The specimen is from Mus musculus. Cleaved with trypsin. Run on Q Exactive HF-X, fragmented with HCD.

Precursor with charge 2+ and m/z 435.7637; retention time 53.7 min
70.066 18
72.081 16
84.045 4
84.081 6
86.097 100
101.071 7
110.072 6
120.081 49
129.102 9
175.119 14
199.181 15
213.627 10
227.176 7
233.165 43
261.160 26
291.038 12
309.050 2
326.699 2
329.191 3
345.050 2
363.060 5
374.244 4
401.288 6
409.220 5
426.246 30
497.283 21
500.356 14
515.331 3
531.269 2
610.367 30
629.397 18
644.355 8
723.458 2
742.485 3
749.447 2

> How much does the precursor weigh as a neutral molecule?
869.513 Da, calculated as (m/z − 1.00728) × 2.

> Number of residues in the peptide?
8 residues.

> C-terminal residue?
Residue: arginine (R).

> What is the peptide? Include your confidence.
FLLAPPGR
Probability: 0.99

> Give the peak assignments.
70.066 immonium P, 86.097 immonium L/I, 120.081 immonium F, 175.119 y1, 199.181 internal LL-CO, 213.627 y4(2+), 227.176 internal LL, 233.165 a2, 261.160 b2, 329.191 y3, 374.244 b3, 409.220 y4-NH3, 426.246 y4, 497.283 y5, 610.367 y6, 723.458 y7

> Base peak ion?
The ion immonium L/I gives the peak at m/z 86.097; it corresponds to the immonium ion of leucine or isoleucine.

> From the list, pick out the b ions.
b2 and b3.

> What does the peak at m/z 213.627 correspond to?
m/z: 213.627 | Ion: y4(2+) | Description: the last 4 residues (PPGR), charge 2+